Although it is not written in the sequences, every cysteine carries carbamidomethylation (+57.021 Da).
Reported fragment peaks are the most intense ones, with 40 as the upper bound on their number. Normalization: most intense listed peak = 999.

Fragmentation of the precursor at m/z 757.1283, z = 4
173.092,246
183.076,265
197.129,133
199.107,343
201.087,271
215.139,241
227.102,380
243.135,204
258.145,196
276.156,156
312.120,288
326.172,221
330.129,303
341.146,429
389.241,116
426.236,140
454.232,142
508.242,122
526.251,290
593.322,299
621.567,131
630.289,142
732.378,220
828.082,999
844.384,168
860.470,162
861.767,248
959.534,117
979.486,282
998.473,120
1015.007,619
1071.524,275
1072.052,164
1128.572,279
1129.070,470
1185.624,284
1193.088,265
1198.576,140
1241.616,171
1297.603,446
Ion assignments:
ion	m/z
y2+	276.16
y3+	389.24
y6+	732.38
y7+	860.47
y8+	959.53
y10+	1185.62
y10++	593.32
y17++	979.49
y18++	1015.01
y20++	1128.57
y21++	1193.09
y22++	1241.62
y22+++	828.08
y23+++	861.77
b2+	201.09
b3+	330.13
y2-H2O+	258.15
b2-H2O+	183.08
b3-H2O+	312.12
b5-H2O+	526.25
a2+	173.09
int LT-H2O	197.13
int TP	199.11
int LT	215.14
int PE	227.10
int EL	243.14
int PEV	326.17
int PEN	341.15
int PENI	454.23
y20++ isotope	1129.07
Leading candidate: EAELTPENIAAAREESEPEVKEDVIEK, probability 0.99
Mods: none; Backbone bonds with an ion: 14 of 26; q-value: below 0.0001; Source protein: Microtubule-associated protein 1A (Map1a, Q9QYR6); Protein positions: 629-655; Organism: Mus musculus; Precursor neutral mass: 3024.484 Da; Order not shown by the fragments: E1-A2, N8-I9, A11-E17, P18-E19, E22-V24, E26-K27

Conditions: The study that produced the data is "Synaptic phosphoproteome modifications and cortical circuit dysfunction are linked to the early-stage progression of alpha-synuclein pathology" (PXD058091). The sample analysed here came from Mus musculus. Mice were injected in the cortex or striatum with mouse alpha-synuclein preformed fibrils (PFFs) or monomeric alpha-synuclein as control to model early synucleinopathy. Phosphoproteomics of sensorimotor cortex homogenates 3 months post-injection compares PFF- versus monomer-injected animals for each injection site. Sample conditions: strain: C57; material: sensorimotor cortex homogenate; treatment: monomeric alpha-synuclein (control); time: 3 months post-injection; extract: phosphopeptide enrichment (PolyMAC). The proteins underwent trypsin digestion. Recorded with HCD fragmentation (instrument: Orbitrap Fusion Lumos).